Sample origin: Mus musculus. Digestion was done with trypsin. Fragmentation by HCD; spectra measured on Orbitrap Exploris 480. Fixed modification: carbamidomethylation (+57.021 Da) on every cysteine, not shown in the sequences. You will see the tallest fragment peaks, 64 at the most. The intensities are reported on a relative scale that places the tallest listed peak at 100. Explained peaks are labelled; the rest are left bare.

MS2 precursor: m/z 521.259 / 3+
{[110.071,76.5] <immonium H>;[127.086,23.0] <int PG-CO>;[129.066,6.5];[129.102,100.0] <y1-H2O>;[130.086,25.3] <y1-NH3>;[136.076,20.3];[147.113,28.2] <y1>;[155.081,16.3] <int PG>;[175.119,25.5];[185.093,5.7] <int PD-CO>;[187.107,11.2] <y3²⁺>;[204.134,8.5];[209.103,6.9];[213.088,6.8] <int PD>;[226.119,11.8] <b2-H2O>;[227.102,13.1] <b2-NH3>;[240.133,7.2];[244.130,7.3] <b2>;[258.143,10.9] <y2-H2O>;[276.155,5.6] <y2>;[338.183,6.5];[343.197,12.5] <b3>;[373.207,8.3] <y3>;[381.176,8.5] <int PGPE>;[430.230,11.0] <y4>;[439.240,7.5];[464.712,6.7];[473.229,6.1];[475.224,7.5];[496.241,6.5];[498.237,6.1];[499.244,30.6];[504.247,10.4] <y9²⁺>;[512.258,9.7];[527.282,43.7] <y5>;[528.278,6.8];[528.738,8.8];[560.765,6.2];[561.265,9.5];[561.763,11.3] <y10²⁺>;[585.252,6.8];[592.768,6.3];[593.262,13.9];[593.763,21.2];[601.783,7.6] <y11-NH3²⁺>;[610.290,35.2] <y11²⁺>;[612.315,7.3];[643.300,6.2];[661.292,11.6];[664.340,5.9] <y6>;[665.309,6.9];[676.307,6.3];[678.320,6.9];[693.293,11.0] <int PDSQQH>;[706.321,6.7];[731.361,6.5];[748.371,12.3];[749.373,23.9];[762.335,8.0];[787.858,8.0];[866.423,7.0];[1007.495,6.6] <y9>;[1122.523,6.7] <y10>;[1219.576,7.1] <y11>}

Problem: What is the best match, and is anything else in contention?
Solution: KDVPDSQQHPGPEK, 99%

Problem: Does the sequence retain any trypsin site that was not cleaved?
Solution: No cut occurred after K1, so the count is 1.

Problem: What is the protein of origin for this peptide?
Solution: Bromodomain-containing protein 4 (Brd4, Q9ESU6), residues 334 to 347.